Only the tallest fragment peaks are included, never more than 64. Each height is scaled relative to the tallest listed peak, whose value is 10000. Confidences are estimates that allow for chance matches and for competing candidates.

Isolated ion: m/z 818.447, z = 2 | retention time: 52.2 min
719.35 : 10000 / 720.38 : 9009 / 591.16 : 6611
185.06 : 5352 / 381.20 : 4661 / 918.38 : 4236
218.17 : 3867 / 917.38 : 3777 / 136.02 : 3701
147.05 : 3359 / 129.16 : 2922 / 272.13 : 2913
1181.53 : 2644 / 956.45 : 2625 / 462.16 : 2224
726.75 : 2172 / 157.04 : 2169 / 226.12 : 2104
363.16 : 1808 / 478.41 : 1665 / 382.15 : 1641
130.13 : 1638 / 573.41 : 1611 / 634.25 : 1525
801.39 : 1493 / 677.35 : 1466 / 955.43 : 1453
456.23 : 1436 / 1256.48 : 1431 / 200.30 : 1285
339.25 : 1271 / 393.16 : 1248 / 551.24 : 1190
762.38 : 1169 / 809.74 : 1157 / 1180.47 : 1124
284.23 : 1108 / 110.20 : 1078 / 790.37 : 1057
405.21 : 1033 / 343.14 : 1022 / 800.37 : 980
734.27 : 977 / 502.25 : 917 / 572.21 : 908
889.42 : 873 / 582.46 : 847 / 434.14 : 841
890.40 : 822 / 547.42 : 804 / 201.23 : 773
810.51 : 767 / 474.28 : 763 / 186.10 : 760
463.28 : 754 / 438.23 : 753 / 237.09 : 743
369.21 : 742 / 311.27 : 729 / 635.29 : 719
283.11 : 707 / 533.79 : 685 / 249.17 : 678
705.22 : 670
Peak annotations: y1 (147.05); y2 (218.17); y3 (381.20); y5 (551.24); y7 (719.35); y9 (955.43); y9 2+ (478.41); y11 (1180.47); y11 2+ (591.16); y15 2+ (762.38); b2 (185.06); b3 (284.23); b5 (456.23); b9 (917.38); y3-H2O (363.16); b5-H2O (438.23); b8-H2O (800.37); a2 (157.04); a8 (790.37); a9 (889.42); y8-NH3 or b8-NH3 (801.39); imm(Y) (136.02); y3 isotope (382.15)
Hits:
- LAVGDPQHVPAGIYAK (0.99)
Molecular formula: C75H118N20O21; Theoretical neutral mass: 1634.8780 Da; Bonds covered: 10 of 15; Neutral mass: 1634.879 Da

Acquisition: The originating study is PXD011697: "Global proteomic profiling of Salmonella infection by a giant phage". The sample material stems from Salmonella phage SPN3US. The digest was prepared with trypsin. The instrument was Orbitrap Fusion Lumos. Fragment masses are of low resolution, good to about 0.5 m/z.